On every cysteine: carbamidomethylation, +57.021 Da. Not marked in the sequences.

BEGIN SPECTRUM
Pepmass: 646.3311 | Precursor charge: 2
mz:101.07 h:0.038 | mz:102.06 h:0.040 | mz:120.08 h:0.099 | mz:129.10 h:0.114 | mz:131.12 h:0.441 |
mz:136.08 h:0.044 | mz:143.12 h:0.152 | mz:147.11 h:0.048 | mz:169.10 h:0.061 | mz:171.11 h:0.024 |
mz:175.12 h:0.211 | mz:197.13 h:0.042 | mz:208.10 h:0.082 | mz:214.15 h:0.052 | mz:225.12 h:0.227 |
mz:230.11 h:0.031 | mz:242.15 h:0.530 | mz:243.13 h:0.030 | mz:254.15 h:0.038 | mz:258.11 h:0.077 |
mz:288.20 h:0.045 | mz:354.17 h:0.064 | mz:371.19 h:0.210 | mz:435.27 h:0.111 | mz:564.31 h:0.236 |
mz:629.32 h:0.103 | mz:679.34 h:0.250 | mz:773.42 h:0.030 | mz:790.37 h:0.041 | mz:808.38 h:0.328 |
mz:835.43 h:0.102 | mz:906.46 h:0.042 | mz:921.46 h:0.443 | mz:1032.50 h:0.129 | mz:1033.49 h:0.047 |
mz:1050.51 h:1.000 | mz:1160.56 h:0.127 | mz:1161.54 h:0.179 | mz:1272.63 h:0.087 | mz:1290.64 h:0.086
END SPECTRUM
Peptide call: LQELEDEFLR, probability 0.99
Mods: none
Molecular formula: C57H90N14O20
Theoretical neutral mass: 1290.6456 Da
Precursor error: +1.6 ppm
Matched intensity: 75%
Peak annotations: immonium Q (101.07), immonium E (102.06), immonium F (120.08), y(1) (175.12), a(2) (214.15), b(2)-NH3 (225.12), int. QE-CO (230.11), b(2) (242.15), int. QE (258.11), y(2) (288.20), b(3)-NH3 (354.17), b(3) (371.19), y(3) (435.27), y(4) (564.31), y(5) (679.34), y(6)-H2O (790.37), y(6) (808.38), y(7) (921.46), y(8)-H2O (1032.50), y(8)-NH3 (1033.49), y(8) (1050.51), y(9)-H2O (1160.56), y(9)-NH3 (1161.54)

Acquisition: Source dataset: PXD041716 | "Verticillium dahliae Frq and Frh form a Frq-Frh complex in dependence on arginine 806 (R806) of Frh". The sample derives from Verticillium dahliae JR2. Sample details: strain: JR2; material: mycelium; medium: simulated xylem medium; time: 2 days; extract: GFP pull-down eluate. The digest was prepared with trypsin. Acquisition instrument: Q Exactive HF. Processing: isotope clusters collapsed and converted to charge 1; other peaks left as measured.